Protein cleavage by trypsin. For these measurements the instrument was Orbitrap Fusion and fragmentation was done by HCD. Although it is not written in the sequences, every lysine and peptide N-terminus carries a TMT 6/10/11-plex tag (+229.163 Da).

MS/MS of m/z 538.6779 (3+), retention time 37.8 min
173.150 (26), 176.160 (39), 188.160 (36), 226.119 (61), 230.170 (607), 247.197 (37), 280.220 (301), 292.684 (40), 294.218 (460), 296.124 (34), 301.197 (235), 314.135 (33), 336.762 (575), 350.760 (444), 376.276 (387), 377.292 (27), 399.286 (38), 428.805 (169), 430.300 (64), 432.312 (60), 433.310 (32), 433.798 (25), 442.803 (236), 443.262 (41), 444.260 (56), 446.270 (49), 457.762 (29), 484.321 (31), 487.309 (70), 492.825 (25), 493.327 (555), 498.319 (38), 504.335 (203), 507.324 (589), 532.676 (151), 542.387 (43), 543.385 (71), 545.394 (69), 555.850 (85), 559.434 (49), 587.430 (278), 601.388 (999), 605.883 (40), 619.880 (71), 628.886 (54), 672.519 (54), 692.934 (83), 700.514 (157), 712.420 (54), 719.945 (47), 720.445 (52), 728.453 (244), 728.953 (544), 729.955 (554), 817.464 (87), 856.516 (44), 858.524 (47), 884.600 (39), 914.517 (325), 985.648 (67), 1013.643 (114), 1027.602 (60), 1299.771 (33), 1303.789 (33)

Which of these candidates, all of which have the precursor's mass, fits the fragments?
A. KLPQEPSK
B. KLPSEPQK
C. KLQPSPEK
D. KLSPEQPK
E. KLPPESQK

Candidate B. Count the b and y ions that match: 11 for A, 19 for B, 9 for C, 15 for D and 13 for E.

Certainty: 99%
Peak annotations:
| m/z | ion |
|---|---|
| 376.28 | y1 |
| 504.34 | y2 |
| 601.39 | y3 |
| 301.20 | y3^2 |
| 817.46 | y5 |
| 914.52 | y6 |
| 457.76 | y6^2 |
| 1027.60 | y7 |
| 587.43 | b1 |
| 294.22 | b1^2 |
| 700.51 | b2 |
| 350.76 | b2^2 |
| 399.29 | b3^2 |
| 884.60 | b4 |
| 442.80 | b4^2 |
| 1013.64 | b5 |
| 507.32 | b5^2 |
| 555.85 | b6^2 |
| 619.88 | b7^2 |
| 487.31 | y2-NH3 |
| 292.68 | y3-NH3^2 |
| 712.42 | y4-H2O |
| 433.80 | b4-H2O^2 |
| 498.32 | b5-H2O^2 |
| 559.43 | a1 |
| 672.52 | a2 |
| 985.65 | a5 |
| 532.68 | parent-H2O^3 |
| 226.12 | PQ internal |
| 296.12 | PSE-H2O internal |
| 314.14 | PSE internal |
| 230.17 | whole tag |